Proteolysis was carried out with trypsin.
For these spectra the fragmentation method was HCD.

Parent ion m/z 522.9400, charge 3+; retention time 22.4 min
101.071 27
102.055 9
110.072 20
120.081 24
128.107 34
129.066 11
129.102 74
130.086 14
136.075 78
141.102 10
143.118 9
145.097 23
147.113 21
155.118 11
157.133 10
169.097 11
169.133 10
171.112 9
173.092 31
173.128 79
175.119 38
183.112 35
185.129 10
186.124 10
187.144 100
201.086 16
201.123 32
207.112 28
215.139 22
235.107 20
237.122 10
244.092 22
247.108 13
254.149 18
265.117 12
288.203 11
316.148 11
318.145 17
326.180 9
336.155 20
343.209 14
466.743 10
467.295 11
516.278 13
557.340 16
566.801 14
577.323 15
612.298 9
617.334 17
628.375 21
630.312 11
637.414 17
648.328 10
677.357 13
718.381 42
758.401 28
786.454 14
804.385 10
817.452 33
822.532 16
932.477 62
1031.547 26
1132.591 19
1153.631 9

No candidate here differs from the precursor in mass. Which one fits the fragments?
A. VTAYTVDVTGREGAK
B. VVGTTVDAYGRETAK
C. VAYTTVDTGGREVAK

The answer is A, VTAYTVDVTGREGAK. b and y ions that find a matching peak: 12 for A, 2 for B and 10 for C.

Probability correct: 0.99
Marked peaks: 102.055 (imm E); 129.102 (y1-H2O); 130.086 (y1-NH3); 136.075 (imm Y); 147.113 (y1); 173.128 (a2); 183.112 (b2-H2O); 201.123 (b2); 254.149 (b3-H2O); 316.148 (int TVD); 318.145 (int TAY-H2O); 336.155 (int TAY); 466.743 (y9(2+)); 516.278 (y10(2+)); 566.801 (y11(2+)); 617.334 (y6); 648.328 (y12(2+)); 718.381 (y7); 817.452 (y8); 932.477 (y9); 1031.547 (y10); 1132.591 (y11)